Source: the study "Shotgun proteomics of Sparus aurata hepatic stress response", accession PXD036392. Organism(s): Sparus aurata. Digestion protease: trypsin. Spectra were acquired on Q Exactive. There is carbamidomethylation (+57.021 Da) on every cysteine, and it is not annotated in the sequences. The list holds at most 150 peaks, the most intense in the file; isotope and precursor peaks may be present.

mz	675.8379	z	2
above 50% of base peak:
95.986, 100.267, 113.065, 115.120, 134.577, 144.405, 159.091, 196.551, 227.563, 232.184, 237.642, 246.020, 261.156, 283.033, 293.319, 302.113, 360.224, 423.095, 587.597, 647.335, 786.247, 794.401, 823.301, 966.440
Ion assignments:
159.091,W immonium
647.335,y6
794.401,y7
261.156,y2
360.224,y3
Peptide: AADWLFTADVNK, probability 0.90
Modifications: none; Calculated monoisotopic mass: 1349.6616 Da; Cleavages seen: 4 of 11; Protein: Sarcosine dehydrogenase, mitochondrial (SARDH, A0A671WXX2); Location: 606-617